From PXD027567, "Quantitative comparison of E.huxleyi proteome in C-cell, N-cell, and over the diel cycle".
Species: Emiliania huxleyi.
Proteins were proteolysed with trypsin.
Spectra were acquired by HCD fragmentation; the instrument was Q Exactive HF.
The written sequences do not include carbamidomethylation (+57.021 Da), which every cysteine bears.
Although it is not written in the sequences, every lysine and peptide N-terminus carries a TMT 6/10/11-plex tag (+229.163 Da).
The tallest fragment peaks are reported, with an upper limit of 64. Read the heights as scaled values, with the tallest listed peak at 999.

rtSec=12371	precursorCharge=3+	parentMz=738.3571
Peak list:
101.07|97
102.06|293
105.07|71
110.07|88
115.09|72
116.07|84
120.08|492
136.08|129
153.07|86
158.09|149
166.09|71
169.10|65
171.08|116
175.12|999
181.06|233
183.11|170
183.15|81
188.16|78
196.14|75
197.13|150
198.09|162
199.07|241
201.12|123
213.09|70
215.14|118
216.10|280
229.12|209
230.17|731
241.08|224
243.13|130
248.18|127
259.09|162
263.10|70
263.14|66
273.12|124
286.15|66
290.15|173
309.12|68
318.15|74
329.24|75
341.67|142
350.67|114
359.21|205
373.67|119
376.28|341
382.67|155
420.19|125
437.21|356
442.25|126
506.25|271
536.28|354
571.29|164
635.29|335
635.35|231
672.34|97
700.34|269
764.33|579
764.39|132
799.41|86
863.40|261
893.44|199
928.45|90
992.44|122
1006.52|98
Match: EM(ox)EEVESQIEEVVFDR (99%)
Mass error: +3.9 ppm
Intensity explained: 72%
Precursor neutral mass: 2212.049 Da
Order not shown by the fragments: S7-Q8
Fragment assignments: {"175.12": "y1", "230.17": "whole tag", "764.33": "b4", "120.08": "imm(F)", "437.21": "y3", "536.28": "y4", "635.29": "b3", "102.06": "imm(E)", "216.10": "internal SQ", "506.25": "b2", "700.34": "b4-64", "863.40": "b5", "635.35": "y5", "241.08": "internal EE-18", "229.12": "internal EV", "359.21": "b1", "893.44": "y7", "290.15": "y2", "571.29": "b3-64", "259.09": "internal EE", "198.09": "internal SQ-18", "158.09": "y1-17", "764.39": "y6", "243.13": "internal IE", "442.25": "b2-64", "420.19": "y3-17", "273.12": "y2-17", "201.12": "internal EV-28", "992.44": "b6", "215.14": "internal IE-28", "1006.52": "y8", "101.07": "imm(Q)", "928.45": "b6-64", "799.41": "b5-64", "263.10": "internal FD"}